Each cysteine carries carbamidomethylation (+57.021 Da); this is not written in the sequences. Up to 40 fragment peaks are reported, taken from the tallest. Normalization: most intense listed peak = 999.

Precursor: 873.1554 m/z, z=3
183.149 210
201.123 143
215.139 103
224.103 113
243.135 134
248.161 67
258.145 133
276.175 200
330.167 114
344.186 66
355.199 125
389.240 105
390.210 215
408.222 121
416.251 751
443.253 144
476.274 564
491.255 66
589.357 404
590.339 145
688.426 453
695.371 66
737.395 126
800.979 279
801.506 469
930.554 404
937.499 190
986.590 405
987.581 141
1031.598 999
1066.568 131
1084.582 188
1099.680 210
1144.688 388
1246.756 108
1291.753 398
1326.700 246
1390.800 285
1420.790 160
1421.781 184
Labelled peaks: 201.123 (int SL); 215.139 (int LT); 243.135 (int LE); 258.145 (y2-H2O); 276.175 (b2); 330.167 (int SLE); 389.240 (y3); 390.210 (b3); 408.222 (int NPPV); 443.253 (int LSLE); 476.274 (y4); 491.255 (int EFLT); 589.357 (y5); 590.339 (b11-H2O^2); 688.426 (y6); 737.395 (b13^2); 801.506 (y7); 930.554 (y8); 1031.598 (y9); 1066.568 (b10-H2O); 1084.582 (b10); 1144.688 (y10); 1291.753 (y11); 1326.700 (b12); 1420.790 (y12)
Assignment: FKNPPVNSLSLEFLTELVISLEK (confidence 99%)
PTMs: none; Error: +1.1 ppm; Bond coverage: 13 of 22; From protein: Enoyl-CoA delta isomerase 1, mitochondrial (ECI1, P42126); Neutral mass: 2616.444 Da; Order taken from the database: F1-K2, P4-S10, L21-K23

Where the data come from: Organism of origin: Homo sapiens. The sample: material: lung tissue; clinical group: lung adenocarcinoma tumor; method: nanoLC-MS/MS, Q Exactive Plus, data-dependent, label-free. Proteins were cut into peptides with trypsin. The technique used to fragment the peptides was HCD.